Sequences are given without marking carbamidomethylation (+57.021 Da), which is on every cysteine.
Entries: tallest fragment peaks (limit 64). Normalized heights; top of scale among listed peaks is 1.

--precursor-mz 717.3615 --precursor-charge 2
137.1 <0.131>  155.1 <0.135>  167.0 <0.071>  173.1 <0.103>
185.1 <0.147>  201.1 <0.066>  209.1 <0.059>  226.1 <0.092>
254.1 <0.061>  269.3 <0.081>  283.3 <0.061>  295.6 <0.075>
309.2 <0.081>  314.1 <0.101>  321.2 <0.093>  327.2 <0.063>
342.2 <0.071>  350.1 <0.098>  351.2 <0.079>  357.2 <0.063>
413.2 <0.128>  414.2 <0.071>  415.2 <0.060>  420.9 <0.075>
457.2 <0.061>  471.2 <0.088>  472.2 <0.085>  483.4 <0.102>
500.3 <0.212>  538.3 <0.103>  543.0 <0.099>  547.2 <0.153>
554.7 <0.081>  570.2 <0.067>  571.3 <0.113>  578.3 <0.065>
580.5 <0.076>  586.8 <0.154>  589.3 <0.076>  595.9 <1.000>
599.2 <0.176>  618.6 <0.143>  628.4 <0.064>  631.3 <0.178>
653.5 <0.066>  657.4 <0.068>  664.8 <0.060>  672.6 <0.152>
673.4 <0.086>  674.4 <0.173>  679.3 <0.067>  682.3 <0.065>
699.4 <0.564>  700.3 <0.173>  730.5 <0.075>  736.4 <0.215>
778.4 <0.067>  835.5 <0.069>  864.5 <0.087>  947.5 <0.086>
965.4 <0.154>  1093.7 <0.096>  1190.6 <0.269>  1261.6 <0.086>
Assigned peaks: b2-H2O at 155.1 | b2 at 173.1 | y1 at 185.1 | b3-H2O at 226.1 | y3 at 413.2 | y8^2 at 483.4 | y4 at 500.3 | y9-H2O^2 at 538.3 | y10-H2O^2 at 586.8 | y10^2 at 595.9 | y5 at 599.2 | y11^2 at 631.3 | y6 at 736.4 | b8 at 835.5 | y7 at 864.5 | y8-H2O at 947.5 | y8 at 965.4 | y9 at 1093.7 | y10 at 1190.6 | y11 at 1261.6
Rank 1: ATAPQTQHVSPMR[Label:13C(6)15N(4)]
Assignment confidence: very strong, 99%
Also possible: n/a
PTMs: a heavy SILAC label on R13
Share of listed intensity explained: 46%
Source protein: Elongation factor 1-delta (EEF1D, P29692)
Protein's organism: Homo sapiens
Measured neutral mass: 1432.708 Da
Residues the ladder does not order: A1-T2, P11-M12

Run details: Material from Homo sapiens was analysed. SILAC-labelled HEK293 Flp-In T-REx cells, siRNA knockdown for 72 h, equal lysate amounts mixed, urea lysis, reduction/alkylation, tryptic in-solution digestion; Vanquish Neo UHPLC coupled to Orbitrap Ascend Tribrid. Sample details: strain: HEK293 Flp-In T-REx; material: whole cell lysate; medium: SILAC DMEM high glucose with 10% dialyzed FBS; time: 72 h after siRNA transfection; silac mix: TRABD siRNA versus non-targeting siRNA. Digestion was done with trypsin. Which instrument and fragmentation? Orbitrap Ascend and HCD. Fragment m/z values are accurate only to about 0.5.